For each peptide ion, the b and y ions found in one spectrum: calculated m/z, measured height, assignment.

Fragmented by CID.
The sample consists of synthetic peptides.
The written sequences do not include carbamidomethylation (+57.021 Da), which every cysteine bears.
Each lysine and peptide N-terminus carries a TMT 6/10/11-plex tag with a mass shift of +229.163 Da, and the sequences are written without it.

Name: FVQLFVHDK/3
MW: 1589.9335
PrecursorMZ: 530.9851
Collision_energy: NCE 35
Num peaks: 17
314.684 79 y3^2
364.219 17 y4^2
376.276 58 y1
377.239 13 b1
437.753 9 y5^2
476.307 7 b2
491.303 100 y2
494.295 3 y6^2
550.826 20 b7^2
604.366 35 b3
608.340 19 b8^2
628.362 100 y3
717.450 88 b4
727.430 25 y4
864.518 57 b5
874.498 5 y5
963.586 51 b6

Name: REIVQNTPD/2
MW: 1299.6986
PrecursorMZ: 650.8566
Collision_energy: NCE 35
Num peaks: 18
231.098 24 y2
332.145 6 y3
364.237 2 b4^2
386.271 5 b1
428.266 4 b5^2
446.188 3 y4
485.288 40 b6^2
515.314 8 b2
535.811 100 b7^2
574.247 8 y5
584.338 19 b8^2
628.398 20 b3
673.315 2 y6
727.466 18 b4
786.399 2 y7
855.525 18 b5
969.568 13 b6
1070.616 34 b7

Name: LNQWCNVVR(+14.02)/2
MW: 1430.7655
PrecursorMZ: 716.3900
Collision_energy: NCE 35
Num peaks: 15
288.203 3 y2
343.254 26 b1
387.271 3 y3
457.297 23 b2
501.314 9 y4
585.356 53 b3
661.345 27 y5
771.435 37 b4
847.424 43 y6
931.466 23 b5
975.483 23 y7
1045.509 46 b6
1089.526 100 y8
1144.577 72 b7
1243.646 87 b8

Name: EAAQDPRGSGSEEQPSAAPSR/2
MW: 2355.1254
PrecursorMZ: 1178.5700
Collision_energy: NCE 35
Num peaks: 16
359.204 2 y3
430.241 3 y4
501.287 3 b3
629.346 4 b4
685.363 2 y7
744.373 87 b5
806.887 43 y16^2
813.421 4 y8
942.464 4 y9
997.526 1 b7
999.472 6 b18^2
1071.506 1 y10
1359.614 4 y14
1414.676 1 b12
1543.719 3 b13
1612.767 100 y16

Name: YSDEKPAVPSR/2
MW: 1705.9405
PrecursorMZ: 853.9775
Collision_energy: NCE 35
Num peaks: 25
359.204 21 y3
393.234 10 b1
458.272 5 y4
480.266 6 b2
492.314 21 y7^2
529.309 3 y5
541.300 51 b5^2
556.835 70 y8^2
595.292 100 b3
614.348 5 y9^2
625.345 18 b7^2
626.362 41 y6
657.864 6 y10^2
674.879 41 b8^2
723.406 3 b9^2
724.335 34 b4
766.922 12 b10^2
983.620 38 y7
1081.593 29 b5
1112.662 84 y8
1227.689 5 y9
1249.683 10 b7
1314.721 18 y10
1348.751 34 b8
1532.836 9 b10